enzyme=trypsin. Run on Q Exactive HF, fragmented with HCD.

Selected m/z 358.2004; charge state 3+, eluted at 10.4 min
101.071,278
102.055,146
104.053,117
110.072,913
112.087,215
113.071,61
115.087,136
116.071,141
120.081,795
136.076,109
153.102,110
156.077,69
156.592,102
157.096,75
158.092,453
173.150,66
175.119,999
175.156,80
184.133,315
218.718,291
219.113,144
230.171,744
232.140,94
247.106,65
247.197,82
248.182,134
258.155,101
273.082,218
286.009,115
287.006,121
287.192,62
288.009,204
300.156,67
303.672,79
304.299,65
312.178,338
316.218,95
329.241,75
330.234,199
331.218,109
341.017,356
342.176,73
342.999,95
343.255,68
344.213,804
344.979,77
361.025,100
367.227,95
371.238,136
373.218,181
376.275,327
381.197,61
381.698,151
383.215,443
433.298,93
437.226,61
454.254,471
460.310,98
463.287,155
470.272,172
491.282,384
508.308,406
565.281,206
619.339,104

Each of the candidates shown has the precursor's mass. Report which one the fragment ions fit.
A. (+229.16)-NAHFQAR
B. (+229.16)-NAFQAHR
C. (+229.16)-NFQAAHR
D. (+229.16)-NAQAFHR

Result: C, (+229.16)-NFQAAHR.

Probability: 99%
Marked peaks:
175.119 y1
110.072 imm. H
344.213 b1
120.081 imm. F
230.171 intact tag
454.254 y4
158.092 y1-NH3
383.215 y3
491.282 b2
312.178 y2
101.071 imm. Q
112.087 imm. R-NH3
565.281 y5-NH3
463.287 a2
619.339 b3
156.592 y2++
316.218 a1
437.226 y4-NH3